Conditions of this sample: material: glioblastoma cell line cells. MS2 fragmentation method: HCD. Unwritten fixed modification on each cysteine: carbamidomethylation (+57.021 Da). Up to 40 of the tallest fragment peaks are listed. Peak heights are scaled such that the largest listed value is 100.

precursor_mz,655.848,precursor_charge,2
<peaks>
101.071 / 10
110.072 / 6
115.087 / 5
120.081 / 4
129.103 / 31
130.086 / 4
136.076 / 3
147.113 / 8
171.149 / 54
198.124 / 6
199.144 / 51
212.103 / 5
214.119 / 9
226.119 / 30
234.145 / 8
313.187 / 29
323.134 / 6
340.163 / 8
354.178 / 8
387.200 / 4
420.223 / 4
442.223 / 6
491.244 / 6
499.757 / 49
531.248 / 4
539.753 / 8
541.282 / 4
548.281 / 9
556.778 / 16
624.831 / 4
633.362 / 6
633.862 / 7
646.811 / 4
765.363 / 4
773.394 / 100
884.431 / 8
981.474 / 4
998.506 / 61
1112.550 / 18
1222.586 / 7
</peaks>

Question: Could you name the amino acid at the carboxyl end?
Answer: The residue is lysine (K).

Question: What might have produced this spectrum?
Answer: VVNPQPQQWSK
ID confidence: almost certain, 99%

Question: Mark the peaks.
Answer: 773.394 y6 | 998.506 y8 | 171.149 a2 | 199.144 b2 | 499.757 y8++ | 129.103 y1-H2O | 226.119 PQ internal | 313.187 b3 | 1112.550 y9 | 556.778 y9++ | 101.071 Imm-Q | 548.281 y4 | 214.119 VN internal | 234.145 y2 | 147.113 y1 | 354.178 QPQ internal | 340.163 NPQ internal | 884.431 y7-NH3 | 198.124 PQ-CO internal | 491.244 y8-NH3++ | 442.223 y7-H2O++ | 212.103 NP internal | 765.363 PQPQQW internal | 130.086 y1-NH3 | 387.200 y6++ | 420.223 y3 | 981.474 y8-NH3

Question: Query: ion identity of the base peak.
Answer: Ion: y6. m/z: 773.394. Corresponds to the last 6 residues (PQQWSK), charge 1+.

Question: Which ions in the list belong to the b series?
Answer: b2 and b3.

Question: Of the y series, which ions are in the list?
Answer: y1, y2, y3, y4, y6, y8 and y9.

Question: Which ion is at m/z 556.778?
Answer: m/z 556.778 is identified as y9++, representing the last 9 residues (NPQPQQWSK), charge 2+.